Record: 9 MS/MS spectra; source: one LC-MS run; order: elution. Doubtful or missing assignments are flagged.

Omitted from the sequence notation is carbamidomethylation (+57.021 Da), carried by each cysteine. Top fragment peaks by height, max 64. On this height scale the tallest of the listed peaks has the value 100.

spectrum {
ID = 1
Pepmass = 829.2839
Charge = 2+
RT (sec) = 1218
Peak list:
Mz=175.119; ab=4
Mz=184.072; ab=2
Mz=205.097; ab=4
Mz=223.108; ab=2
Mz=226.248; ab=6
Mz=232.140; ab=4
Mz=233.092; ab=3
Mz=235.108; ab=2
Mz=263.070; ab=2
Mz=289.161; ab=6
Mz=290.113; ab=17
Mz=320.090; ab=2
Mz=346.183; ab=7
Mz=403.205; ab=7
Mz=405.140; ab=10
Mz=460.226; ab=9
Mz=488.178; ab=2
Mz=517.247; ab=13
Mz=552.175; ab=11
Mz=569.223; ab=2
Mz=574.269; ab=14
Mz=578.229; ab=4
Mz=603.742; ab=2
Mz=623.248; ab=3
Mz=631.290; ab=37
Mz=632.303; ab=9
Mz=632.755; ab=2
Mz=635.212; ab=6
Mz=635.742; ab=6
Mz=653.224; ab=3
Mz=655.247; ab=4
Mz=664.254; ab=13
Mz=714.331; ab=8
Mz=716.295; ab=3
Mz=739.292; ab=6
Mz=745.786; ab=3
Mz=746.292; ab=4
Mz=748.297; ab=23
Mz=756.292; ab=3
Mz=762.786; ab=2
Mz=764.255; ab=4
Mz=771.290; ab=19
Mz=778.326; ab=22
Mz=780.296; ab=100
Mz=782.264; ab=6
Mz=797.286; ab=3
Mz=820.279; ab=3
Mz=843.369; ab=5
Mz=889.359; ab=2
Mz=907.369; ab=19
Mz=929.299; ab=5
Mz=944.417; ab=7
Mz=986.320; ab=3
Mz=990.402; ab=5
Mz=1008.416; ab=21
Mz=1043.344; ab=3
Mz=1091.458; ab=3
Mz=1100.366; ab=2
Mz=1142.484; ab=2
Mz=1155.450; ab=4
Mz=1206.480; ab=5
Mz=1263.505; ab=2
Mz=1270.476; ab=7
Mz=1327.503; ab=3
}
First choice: S[Phospho]YGDM[Oxidation]TEM[Oxidation]GGGGGGGGR
Probability correct: 0.99
Error: -0.8 ppm
Peak labels:
  175.119 y1
  232.140 y2
  233.092 b2-H3PO4
  263.070 int(DM[Oxidation])
  289.161 y3
  290.113 b3-H3PO4
  320.090 int(GDM[Oxidation])
  346.183 y4
  403.205 y5
  405.140 b4-H3PO4
  460.226 y6
  517.247 y7
  552.175 b5-H3PO4
  569.223 y13-H2O²⁺
  574.269 y8
  578.229 y13²⁺
  603.742 y14-CH4SO²⁺
  631.290 y9
  635.742 y14²⁺
  653.224 b6-H3PO4
  655.247 y15-H2O²⁺
  664.254 y15²⁺
  714.331 y10-CH4SO
  745.786 y16²⁺
  746.292 y16²⁺ iso1
  778.326 y10
  780.296 precursor-H3PO4²⁺
  782.264 b7-H3PO4
  797.286 precursor-CH4SO²⁺
  820.279 precursor-H2O²⁺
  843.369 y11-CH4SO
  889.359 y11-H2O
  907.369 y11
  929.299 b8-H3PO4
  944.417 y12-CH4SO
  986.320 b9-H3PO4
  990.402 y12-H2O
  1008.416 y12
  1043.344 b10-H3PO4
  1091.458 y13-CH4SO
  1100.366 b11-H3PO4
  1155.450 y13
  1206.480 y14-CH4SO
  1263.505 y15-CH4SO
  1270.476 y14
  1327.503 y15

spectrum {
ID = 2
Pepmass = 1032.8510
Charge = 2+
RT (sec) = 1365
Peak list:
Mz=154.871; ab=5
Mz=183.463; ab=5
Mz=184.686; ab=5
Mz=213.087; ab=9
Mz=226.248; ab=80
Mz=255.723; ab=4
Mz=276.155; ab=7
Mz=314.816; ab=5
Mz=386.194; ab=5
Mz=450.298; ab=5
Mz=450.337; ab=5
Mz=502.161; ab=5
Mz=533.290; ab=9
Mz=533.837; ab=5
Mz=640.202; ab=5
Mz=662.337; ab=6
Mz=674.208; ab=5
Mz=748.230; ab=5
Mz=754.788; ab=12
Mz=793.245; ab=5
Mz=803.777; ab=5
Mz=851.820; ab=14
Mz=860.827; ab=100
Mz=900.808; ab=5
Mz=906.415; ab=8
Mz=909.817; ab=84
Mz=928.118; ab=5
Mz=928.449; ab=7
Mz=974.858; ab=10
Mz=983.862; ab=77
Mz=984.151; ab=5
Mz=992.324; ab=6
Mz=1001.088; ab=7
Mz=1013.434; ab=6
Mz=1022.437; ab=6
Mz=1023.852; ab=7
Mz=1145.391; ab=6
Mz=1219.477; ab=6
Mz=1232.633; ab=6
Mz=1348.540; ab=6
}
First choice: MDPDCES[Phospho]EDEDEKEEK
Probability correct: 0.99
Error: +0.7 ppm
Peak labels:
  213.087 int(DP)
  276.155 y2
  502.161 int(PDCE)
  533.290 y4
  662.337 y5
  748.230 b6
  754.788 y12-H3PO4²⁺
  803.777 y12²⁺
  860.827 y14-H3PO4²⁺
  900.808 y14-H2O²⁺
  906.415 y7
  909.817 y14²⁺
  983.862 precursor-H3PO4²⁺
  1023.852 precursor-H2O²⁺
  1348.540 y11-H3PO4

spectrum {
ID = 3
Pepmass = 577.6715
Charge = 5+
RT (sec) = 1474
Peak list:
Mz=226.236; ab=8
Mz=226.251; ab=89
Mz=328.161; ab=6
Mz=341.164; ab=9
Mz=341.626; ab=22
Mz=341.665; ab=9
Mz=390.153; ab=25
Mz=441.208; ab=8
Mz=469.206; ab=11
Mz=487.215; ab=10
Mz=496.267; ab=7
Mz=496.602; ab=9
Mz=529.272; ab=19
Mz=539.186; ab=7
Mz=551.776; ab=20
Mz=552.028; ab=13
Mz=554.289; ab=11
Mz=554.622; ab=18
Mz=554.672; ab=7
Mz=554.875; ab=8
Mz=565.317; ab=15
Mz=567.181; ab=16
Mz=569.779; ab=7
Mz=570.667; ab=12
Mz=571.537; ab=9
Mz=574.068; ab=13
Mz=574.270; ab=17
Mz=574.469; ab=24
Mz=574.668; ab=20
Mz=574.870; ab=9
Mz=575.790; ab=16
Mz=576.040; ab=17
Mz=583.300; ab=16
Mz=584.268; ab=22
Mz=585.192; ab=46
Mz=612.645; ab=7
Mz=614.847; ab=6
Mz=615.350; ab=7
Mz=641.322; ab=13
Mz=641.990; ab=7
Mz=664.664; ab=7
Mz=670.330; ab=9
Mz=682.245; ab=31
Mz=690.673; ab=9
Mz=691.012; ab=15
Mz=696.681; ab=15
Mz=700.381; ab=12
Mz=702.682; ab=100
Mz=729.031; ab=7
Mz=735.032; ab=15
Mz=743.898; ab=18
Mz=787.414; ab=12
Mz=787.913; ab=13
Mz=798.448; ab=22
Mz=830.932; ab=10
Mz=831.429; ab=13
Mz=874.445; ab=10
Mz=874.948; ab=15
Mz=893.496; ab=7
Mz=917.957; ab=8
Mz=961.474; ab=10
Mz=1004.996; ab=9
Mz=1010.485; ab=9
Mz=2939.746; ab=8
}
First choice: SKS[Phospho]SDPPPSSSSSSSGNVVHHVKPAGER
Probability correct: 0.65
Next best: S[Phospho]KSSDPPPSSSSSSSGNVVHHVKPAGER [0.20]; SKSS[Phospho]DPPPSSSSSSSGNVVHHVKPAGER [0.15]
The doubt is over which residue is modified.
Peak labels under the best match:
  341.164 b7-H3PO4²⁺
  341.626 b6²⁺
  390.153 b7²⁺
  487.215 b5-H3PO4
  496.267 y14³⁺
  496.602 y14³⁺ iso1
  529.272 y5
  554.289 y16³⁺
  554.622 y16³⁺ iso1
  565.317 y10²⁺
  567.181 b5-H2O
  574.068 precursor-H2O⁵⁺
  574.270 precursor-NH3⁵⁺
  574.469 precursor-NH3⁵⁺ iso1
  574.668 precursor-NH3⁵⁺ iso2
  574.870 precursor-NH3⁵⁺ iso3
  583.300 y17³⁺
  584.268 b6-H3PO4
  585.192 b5
  614.847 y11²⁺
  615.350 y11²⁺ iso1
  641.322 y19³⁺
  670.330 y20³⁺
  682.245 b6
  700.381 y13²⁺
  702.682 y21³⁺
  735.032 y22³⁺
  743.898 y14²⁺
  787.414 y15²⁺
  787.913 y15²⁺ iso1
  830.932 y16²⁺
  831.429 y16²⁺ iso1
  874.445 y17²⁺
  874.948 y17²⁺ iso1
  893.496 y8
  917.957 y18²⁺
  961.474 y19²⁺
  1004.996 y20²⁺

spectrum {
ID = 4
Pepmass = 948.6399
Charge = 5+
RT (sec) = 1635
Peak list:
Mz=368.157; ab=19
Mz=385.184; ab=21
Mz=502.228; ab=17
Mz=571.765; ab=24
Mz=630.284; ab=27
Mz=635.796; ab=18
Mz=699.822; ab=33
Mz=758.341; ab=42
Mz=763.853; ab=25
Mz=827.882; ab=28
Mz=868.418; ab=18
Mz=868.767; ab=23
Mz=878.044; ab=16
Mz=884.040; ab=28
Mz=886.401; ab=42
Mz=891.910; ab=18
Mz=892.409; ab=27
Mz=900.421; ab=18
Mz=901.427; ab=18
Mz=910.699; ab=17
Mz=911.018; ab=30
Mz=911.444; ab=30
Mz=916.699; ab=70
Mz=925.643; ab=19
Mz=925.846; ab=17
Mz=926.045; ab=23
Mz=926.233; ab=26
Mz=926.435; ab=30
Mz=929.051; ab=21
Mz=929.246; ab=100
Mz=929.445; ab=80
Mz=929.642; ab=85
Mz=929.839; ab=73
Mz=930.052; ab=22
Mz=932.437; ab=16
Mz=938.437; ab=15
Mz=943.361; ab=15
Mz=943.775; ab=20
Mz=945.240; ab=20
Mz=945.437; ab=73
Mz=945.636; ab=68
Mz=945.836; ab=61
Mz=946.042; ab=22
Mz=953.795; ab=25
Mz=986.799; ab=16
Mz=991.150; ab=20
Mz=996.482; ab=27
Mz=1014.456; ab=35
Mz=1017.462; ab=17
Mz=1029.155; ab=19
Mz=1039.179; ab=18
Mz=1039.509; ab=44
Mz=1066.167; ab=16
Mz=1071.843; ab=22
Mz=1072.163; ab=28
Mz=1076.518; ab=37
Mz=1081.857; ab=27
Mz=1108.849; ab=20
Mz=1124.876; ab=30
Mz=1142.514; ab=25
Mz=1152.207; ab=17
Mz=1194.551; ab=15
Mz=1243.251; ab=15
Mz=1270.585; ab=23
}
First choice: RSEEQQQQQQQQQQQQQQQQRPPPS[Phospho]STSSSVADNNRPPSR
Probability correct: 0.20
Next best: RSEEQQQQQQQQQQQQQQQQRPPPSS[Phospho]TSSSVADNNRPPSR [0.15]; RSEEQQQQQQQQQQQQQQQQRPPPSSTSSSVADNNRPPS[Phospho]R [0.15]; RSEEQQQQQQQQQQQQQQQQRPPPSSTS[Phospho]SSVADNNRPPSR [0.10]
The doubt is over which residue is modified.
Peak labels under the best match:
  385.184 int(QQQ)
  502.228 b4
  571.765 b9²⁺
  630.284 b5
  635.796 b10²⁺
  699.822 b11²⁺
  758.341 b6
  763.853 b12²⁺
  827.882 b13²⁺
  886.401 b7
  891.910 b14²⁺
  892.409 b14²⁺ iso1
  929.051 precursor-H3PO4⁵⁺
  929.246 precursor-H3PO4⁵⁺ iso1
  929.445 precursor-H3PO4⁵⁺ iso2
  929.642 precursor-H3PO4⁵⁺ iso3
  938.437 y8-NH3
  943.775 y25³⁺
  945.240 precursor-NH3⁵⁺
  945.437 precursor-NH3⁵⁺ iso1
  945.636 precursor-NH3⁵⁺ iso2
  945.836 precursor-NH3⁵⁺ iso3
  1014.456 b8
  1029.155 y27³⁺
  1071.843 y28³⁺
  1142.514 b9
  1270.585 b10

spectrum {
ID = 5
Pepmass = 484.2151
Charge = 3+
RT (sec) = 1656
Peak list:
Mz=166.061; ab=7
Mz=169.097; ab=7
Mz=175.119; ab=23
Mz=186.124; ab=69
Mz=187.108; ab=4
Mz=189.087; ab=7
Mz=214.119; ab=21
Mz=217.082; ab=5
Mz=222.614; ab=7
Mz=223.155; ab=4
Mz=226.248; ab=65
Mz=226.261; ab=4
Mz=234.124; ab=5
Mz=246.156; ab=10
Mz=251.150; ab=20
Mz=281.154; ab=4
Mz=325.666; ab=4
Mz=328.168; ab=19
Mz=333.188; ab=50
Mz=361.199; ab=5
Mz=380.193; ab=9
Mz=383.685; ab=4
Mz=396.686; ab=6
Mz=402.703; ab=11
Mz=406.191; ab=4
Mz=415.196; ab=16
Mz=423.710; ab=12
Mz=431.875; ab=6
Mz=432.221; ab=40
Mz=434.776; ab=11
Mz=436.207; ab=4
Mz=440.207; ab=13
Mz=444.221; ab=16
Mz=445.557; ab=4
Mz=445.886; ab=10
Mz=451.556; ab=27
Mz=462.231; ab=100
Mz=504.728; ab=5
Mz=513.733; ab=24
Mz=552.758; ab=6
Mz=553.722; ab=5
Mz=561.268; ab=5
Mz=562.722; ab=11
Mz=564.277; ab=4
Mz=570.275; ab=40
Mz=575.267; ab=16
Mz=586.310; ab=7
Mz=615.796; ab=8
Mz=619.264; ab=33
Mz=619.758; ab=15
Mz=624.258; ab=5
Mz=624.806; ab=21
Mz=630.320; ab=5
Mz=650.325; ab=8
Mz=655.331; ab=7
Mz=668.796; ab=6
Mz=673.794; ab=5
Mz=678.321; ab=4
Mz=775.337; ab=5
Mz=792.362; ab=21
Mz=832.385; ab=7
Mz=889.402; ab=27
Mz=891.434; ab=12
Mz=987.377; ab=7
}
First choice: NVIHGSDS[Phospho]VESAR
Probability correct: 0.65
Next best: NVIHGS[Phospho]DSVESAR [0.35]
The doubt is over which residue is modified.
Peak labels under the best match:
  175.119 y1
  186.124 a2
  189.087 int(ES-CO)
  214.119 b2
  217.082 int(ES)
  222.614 y4-H2O²⁺
  223.155 int(IH-CO)
  246.156 y2
  251.150 int(IH)
  281.154 y5²⁺
  333.188 y3
  396.686 b8-H3PO4²⁺
  444.221 y4-H2O
  451.556 precursor-H3PO4³⁺
  462.231 y4
  513.733 y10-H3PO4²⁺
  553.722 y10-H2O²⁺
  562.722 y10²⁺
  570.275 y11-H3PO4²⁺
  619.264 y11²⁺
  630.320 y6-H3PO4
  668.796 y12²⁺
  792.362 b8-H3PO4
  832.385 y8-H3PO4
  889.402 y9-H3PO4
  891.434 b9-H3PO4
  987.377 y9

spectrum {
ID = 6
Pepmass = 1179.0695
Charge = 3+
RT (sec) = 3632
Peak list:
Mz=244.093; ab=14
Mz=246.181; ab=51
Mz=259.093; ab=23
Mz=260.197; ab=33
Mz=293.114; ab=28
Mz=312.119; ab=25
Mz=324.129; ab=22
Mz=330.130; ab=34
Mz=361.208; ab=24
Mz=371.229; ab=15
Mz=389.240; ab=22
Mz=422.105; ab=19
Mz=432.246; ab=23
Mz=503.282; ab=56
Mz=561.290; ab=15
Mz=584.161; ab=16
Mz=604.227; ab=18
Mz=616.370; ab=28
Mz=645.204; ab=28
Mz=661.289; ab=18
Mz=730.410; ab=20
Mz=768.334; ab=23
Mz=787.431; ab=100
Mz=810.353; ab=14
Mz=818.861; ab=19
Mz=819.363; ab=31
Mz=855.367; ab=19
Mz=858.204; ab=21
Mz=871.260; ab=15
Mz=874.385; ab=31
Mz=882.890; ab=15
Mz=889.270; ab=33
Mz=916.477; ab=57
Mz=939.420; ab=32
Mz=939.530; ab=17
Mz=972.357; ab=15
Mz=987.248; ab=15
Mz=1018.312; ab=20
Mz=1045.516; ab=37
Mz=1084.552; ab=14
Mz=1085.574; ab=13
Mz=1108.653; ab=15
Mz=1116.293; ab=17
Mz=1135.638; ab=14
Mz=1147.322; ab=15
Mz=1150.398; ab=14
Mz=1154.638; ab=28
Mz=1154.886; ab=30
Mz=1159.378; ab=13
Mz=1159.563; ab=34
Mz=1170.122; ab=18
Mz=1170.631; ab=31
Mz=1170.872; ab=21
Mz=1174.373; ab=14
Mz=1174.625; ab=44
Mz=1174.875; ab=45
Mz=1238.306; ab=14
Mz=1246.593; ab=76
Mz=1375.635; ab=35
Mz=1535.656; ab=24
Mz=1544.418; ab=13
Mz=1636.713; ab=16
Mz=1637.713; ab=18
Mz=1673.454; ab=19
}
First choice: SEDS[Phospho]DEDEES[Phospho]DDEEQTCESNEEGNLNEIK
Probability correct: 0.50
Next best: S[Phospho]EDSDEDEES[Phospho]DDEEQTCESNEEGNLNEIK [0.45]
The doubt is over which residue is modified.
Peak labels under the best match:
  244.093 int(NE)
  259.093 int(EE)
  260.197 y2
  371.229 y3-H2O
  389.240 y3
  503.282 y4
  616.370 y5
  645.204 b6-H3PO4
  730.410 y6
  768.334 y13²⁺
  787.431 y7
  810.353 y14-NH3²⁺
  818.861 y14²⁺
  819.363 y14²⁺ iso1
  858.204 b7
  882.890 y15²⁺
  889.270 b8-H3PO4
  916.477 y8
  987.248 b8
  1018.312 b9-H3PO4
  1045.516 y9
  1116.293 b9
  1159.563 y10
  1246.593 y11
  1375.635 y12
  1535.656 y13
  1544.418 b13-H3PO4
  1636.713 y14
  1637.713 y14 iso1
  1673.454 b14-H3PO4

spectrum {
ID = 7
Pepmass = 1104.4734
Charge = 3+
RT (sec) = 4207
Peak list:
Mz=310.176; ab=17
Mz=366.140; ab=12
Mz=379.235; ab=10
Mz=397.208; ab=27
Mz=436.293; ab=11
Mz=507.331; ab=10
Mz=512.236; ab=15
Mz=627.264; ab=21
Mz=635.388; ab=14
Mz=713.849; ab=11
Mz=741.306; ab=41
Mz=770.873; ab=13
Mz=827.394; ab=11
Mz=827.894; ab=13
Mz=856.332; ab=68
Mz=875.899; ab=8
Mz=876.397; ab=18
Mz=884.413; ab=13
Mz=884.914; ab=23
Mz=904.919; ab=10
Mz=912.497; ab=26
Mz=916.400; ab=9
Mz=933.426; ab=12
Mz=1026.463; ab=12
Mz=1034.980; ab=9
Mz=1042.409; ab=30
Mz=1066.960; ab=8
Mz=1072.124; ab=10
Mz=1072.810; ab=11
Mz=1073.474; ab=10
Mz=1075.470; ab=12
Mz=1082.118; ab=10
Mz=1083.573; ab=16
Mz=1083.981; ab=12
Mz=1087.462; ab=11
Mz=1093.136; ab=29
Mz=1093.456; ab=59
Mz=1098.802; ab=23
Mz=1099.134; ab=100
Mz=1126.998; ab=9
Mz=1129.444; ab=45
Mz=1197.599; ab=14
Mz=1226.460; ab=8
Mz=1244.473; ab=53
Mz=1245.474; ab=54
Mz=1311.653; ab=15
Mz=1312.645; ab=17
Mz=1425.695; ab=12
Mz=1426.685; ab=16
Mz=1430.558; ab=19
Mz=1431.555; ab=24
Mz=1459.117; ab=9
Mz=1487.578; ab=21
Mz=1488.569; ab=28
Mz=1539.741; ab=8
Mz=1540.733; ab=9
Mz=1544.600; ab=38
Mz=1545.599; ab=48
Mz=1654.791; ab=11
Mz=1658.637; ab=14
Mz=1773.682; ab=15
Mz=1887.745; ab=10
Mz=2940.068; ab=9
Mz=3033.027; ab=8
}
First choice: KPPLAQGGYGNNNNNNNGGWDSWDNDDSYK
Probability correct: 0.99
Error: +1.4 ppm
Peak labels:
  310.176 y2
  379.235 int(PPLA)
  397.208 y3
  436.293 b4
  507.331 b5
  512.236 y4
  627.264 y5
  635.388 b6
  741.306 y6
  827.394 b16²⁺
  827.894 b16²⁺ iso1
  856.332 y7
  875.899 b17-NH3²⁺
  884.413 b17²⁺
  884.914 b17²⁺ iso1
  912.497 b9
  1042.409 y8
  1083.573 b11
  1098.802 precursor-NH3³⁺
  1126.998 b22-NH3²⁺
  1129.444 y9
  1197.599 b12
  1226.460 y10-H2O
  1244.473 y10
  1245.474 y10 iso1
  1311.653 b13
  1312.645 b13 iso1
  1425.695 b14
  1430.558 y11
  1431.555 y11 iso1
  1487.578 y12
  1488.569 y12 iso1
  1539.741 b15
  1540.733 b15 iso1
  1544.600 y13
  1545.599 y13 iso1
  1658.637 y14

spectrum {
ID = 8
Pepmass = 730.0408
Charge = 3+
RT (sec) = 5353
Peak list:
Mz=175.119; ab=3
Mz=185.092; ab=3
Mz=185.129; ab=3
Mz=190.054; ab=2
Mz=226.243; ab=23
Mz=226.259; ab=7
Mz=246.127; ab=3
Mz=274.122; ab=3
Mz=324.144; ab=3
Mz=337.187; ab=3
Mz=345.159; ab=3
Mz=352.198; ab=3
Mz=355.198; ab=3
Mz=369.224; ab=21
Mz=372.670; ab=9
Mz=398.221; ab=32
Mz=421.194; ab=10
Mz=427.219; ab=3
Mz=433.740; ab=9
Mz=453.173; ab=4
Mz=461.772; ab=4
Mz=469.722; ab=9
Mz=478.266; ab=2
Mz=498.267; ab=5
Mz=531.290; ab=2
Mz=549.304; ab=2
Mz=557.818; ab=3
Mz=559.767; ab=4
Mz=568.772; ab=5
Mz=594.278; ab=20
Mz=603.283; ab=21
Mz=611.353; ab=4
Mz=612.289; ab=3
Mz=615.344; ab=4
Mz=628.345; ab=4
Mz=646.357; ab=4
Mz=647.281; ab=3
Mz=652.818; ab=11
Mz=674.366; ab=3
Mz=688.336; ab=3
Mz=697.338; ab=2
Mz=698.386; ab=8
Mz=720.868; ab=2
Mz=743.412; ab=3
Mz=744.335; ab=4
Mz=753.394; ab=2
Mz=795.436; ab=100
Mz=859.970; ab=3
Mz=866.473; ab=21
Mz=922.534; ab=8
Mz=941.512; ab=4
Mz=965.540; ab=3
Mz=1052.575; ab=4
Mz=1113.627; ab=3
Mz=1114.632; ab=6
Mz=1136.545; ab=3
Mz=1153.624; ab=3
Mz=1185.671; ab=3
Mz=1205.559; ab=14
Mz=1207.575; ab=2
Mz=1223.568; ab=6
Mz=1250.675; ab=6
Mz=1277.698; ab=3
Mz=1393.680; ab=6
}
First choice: LAST[Phospho]PPPPPPTSVAPSLEPPR
Probability correct: 0.65
Next best: LAS[Phospho]TPPPPPPTSVAPSLEPPR [0.35]
The doubt is over which residue is modified.
Peak labels under the best match:
  175.119 y1
  185.092 int(PS)
  185.129 b2
  352.198 y3-NH3
  355.198 b4-H3PO4
  369.224 y3
  398.221 y7²⁺
  427.219 int(PSLE)
  433.740 y8²⁺
  453.173 b4
  498.267 y4
  549.304 b6-H3PO4
  611.353 y5
  646.357 b7-H3PO4
  647.281 b6
  674.366 y13²⁺
  698.386 y6
  743.412 b8-H3PO4
  744.335 b7
  795.436 y7
  866.473 y8
  965.540 y9
  1052.575 y10
  1136.545 b11
  1153.624 y11
  1205.559 b12-H2O
  1223.568 b12
  1250.675 y12
  1393.680 b14

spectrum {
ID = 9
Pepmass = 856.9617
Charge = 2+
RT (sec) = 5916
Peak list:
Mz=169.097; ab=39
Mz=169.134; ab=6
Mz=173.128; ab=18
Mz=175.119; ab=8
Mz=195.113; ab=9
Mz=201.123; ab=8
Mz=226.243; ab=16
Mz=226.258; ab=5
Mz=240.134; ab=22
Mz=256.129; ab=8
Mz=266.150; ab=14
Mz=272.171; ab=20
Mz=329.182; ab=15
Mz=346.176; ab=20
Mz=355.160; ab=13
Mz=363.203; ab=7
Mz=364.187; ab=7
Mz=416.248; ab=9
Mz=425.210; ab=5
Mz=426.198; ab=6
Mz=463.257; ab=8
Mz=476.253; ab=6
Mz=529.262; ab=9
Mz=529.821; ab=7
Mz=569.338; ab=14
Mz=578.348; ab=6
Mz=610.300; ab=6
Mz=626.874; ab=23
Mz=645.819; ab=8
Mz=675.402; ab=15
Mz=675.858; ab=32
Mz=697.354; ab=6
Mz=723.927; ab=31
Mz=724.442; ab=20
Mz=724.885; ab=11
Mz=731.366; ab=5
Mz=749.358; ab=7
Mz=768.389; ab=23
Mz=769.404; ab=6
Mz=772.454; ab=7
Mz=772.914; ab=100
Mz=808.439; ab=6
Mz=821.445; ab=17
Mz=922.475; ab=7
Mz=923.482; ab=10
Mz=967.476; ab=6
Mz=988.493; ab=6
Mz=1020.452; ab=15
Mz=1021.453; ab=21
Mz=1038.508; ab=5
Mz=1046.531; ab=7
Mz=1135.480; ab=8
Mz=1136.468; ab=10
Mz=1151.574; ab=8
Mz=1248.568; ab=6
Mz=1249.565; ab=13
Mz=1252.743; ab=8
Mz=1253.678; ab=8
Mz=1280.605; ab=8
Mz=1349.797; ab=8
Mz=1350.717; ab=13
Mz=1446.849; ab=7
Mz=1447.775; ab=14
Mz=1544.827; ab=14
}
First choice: APPPPPPPLLS[Phospho]PSPLR
Probability correct: 0.98
Error: +1.5 ppm
Peak labels:
  169.097 b2
  175.119 y1
  195.113 int(PP)
  266.150 b3
  363.203 b4
  529.821 y10-H3PO4²⁺
  569.338 y5
  578.348 y11-H3PO4²⁺
  626.874 y12-H3PO4²⁺
  675.402 y13-H3PO4²⁺
  675.858 y12²⁺
  723.927 y14-H3PO4²⁺
  772.454 y15-H3PO4²⁺
  772.914 y14²⁺
  821.445 y15²⁺
  1252.743 y12-H3PO4
  1253.678 y11
  1349.797 y13-H3PO4
  1350.717 y12
  1446.849 y14-H3PO4
  1447.775 y13
  1544.827 y14

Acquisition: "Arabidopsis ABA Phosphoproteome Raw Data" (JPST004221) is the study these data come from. The sample originates from Arabidopsis thaliana. The sample: strain: Col-0; genotype: wild type; material: root; treatment: abscisic acid (ABA); dose: 50 µM; time: 0 min; extract: phosphopeptide enrichment (HAMMOC). Proteins were cut into peptides with trypsin. Instrument = Q Exactive; fragmentation = HCD.